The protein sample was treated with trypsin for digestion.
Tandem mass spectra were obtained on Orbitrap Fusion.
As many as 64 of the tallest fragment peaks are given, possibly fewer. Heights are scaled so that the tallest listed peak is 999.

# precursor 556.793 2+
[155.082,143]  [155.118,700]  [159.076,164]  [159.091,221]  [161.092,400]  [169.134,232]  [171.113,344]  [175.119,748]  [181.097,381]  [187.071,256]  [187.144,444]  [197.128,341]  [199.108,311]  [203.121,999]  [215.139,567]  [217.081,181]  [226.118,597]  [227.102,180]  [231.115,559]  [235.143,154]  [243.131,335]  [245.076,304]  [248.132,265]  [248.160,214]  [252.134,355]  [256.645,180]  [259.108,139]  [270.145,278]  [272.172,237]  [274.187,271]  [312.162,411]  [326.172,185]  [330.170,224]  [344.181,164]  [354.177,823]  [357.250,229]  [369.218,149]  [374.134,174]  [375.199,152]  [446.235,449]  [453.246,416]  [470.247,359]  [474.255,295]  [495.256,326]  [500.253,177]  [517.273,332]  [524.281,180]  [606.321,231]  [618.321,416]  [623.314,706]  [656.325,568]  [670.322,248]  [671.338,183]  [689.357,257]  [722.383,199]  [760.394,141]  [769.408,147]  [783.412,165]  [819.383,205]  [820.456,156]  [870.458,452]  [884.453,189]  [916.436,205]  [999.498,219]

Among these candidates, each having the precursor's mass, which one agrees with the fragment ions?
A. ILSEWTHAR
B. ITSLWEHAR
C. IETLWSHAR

Chosen: C (IETLWSHAR).

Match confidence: 99%
Peak annotations: imm. W = 159.09, y1 = 175.12, a2 = 215.14, b2 = 243.13, b3-H2O = 326.17, b3 = 344.18, y4 = 470.25, y8++ = 500.25, y5 = 656.33, y6 = 769.41, y7 = 870.46, y8 = 999.50